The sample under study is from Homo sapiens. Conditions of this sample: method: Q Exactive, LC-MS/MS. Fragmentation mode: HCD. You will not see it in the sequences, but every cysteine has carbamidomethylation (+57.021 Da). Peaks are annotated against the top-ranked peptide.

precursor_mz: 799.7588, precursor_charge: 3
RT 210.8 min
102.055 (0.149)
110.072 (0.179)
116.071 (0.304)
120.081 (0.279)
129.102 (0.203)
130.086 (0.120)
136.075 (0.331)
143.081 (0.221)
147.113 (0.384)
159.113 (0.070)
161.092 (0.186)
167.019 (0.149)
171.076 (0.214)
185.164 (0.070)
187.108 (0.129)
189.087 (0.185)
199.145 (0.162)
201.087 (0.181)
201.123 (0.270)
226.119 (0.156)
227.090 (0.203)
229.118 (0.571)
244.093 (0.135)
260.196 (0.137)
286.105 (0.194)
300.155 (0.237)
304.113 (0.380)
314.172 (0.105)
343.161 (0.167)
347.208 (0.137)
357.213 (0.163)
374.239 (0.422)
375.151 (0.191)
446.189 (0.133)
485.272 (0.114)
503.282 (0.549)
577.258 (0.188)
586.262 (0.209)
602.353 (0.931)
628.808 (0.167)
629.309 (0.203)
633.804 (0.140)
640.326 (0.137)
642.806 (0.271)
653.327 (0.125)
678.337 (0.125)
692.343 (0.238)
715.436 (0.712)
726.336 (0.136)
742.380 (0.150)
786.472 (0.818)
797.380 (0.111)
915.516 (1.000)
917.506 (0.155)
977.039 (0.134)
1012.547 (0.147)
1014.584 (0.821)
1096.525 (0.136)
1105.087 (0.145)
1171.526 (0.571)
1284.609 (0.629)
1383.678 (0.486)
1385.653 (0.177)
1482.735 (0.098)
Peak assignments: 102.055 = immonium E, 110.072 = immonium H, 129.102 = y1-H2O, 130.086 = y1-NH3, 143.081 = AA internal, 147.113 = y1, 159.113 = SV-CO internal, 161.092 = a2, 171.076 = b2-H2O, 187.108 = SV internal, 189.087 = b2, 199.145 = VV internal, 201.087 = EA internal, 201.123 = DL-CO internal, 229.118 = DL internal, 244.093 = EN internal, 260.196 = y2, 286.105 = b3-H2O, 300.155 = VEA internal, 304.113 = b3, 314.172 = EAI internal, 343.161 = VEN internal, 357.213 = y3-NH3, 374.239 = y3, 375.151 = b4, 446.189 = b5, 485.272 = y4-H2O, 503.282 = y4, 577.258 = b12-H2O++, 586.262 = b12++, 602.353 = y5, 633.804 = b13-H2O++, 642.806 = b13++, 692.343 = b14++, 715.436 = y6, 786.472 = y7, 915.516 = y8, 1014.584 = y9, 1105.087 = y21++, 1171.526 = b12, 1284.609 = b13, 1383.678 = b14, 1482.735 = b15
Candidates:
#1 STDAASVVHSTDLVVEAIVENLK, 0.99
Modified residues: none
Chemical formula: C103H173N27O38
Monoisotopic mass: 2396.2435 Da
From protein: Hydroxyacyl-coenzyme A dehydrogenase, mitochondrial (HADH, Q16836)
Residues: 103-125